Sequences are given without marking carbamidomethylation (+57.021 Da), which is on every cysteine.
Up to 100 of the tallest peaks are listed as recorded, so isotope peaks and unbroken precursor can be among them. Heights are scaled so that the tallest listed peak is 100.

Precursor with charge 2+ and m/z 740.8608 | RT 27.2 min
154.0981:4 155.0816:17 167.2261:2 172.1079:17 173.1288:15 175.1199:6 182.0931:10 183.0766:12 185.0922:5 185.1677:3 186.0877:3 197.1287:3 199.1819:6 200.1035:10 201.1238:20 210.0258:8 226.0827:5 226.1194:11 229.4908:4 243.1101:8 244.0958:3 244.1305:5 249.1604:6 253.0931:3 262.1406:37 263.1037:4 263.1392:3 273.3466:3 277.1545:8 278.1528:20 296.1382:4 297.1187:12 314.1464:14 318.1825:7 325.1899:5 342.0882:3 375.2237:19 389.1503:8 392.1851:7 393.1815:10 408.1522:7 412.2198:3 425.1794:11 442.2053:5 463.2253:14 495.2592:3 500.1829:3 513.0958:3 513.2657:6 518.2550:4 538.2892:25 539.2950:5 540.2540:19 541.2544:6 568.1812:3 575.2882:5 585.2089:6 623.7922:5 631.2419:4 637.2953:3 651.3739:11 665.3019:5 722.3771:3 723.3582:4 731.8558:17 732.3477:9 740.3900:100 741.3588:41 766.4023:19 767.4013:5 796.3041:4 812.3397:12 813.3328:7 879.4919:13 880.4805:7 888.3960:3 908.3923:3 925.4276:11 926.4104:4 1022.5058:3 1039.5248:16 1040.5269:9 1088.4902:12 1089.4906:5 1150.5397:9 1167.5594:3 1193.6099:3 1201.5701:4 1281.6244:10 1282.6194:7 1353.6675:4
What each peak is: 262.14 = y2 | 375.22 = y3 | 538.29 = y4 | 651.37 = y5 | 766.40 = y6 | 879.49 = y7 | 1039.52 = y8 | 1281.62 = y10 | 200.10 = b2 | 314.15 = b3 | 442.21 = b4 | 244.13 = y2-H2O | 1150.54 = y9-NH3 | 575.29 = y9-H2O^2+ | 182.09 = b2-H2O | 183.08 = b2-NH3 | 296.14 = b3-H2O | 297.12 = b3-NH3 | 425.18 = b4-NH3 | 585.21 = b5-NH3 | 812.34 = b7-H2O | 813.33 = b7-NH3 | 925.43 = b8-H2O | 926.41 = b8-NH3 | 1088.49 = b9-H2O | 1201.57 = b10-H2O | 172.11 = a2 | 731.86 = precursor-H2O^2+ | 732.35 = precursor-NH3^2+ | 186.09 = internal-AN | 243.11 = internal-NQ | 249.16 = internal-IY-CO | 277.15 = internal-IY | 389.15 = internal-CLD | 392.19 = internal-DIY | 539.30 = y4 M+1 | 767.40 = y6 M+1 | 1040.53 = y8 M+1 | 1089.49 = b9-H2O M+1 | 1282.62 = y10 M+1
Sequence: QANQCLDIYIDK
Match confidence: secure, 99%
Formula: C63H101N17O22S | Theoretical neutral mass: 1479.7028 Da | Precursor error: +2.9 ppm | Backbone bonds with an ion: 9 of 11 | Precursor neutral mass: 1479.707 Da

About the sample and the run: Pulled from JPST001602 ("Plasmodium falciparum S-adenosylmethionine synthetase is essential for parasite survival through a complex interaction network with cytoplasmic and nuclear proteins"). Experimental condition: organism: Plasmodium falciparum; strain: NF54; extract: streptavidin pull-down of biotinylated proteins; method: nanoLC-MS/MS Orbitrap Exploris 480 DDA positive mode. The protease here was trypsin. Frag. method: HCD.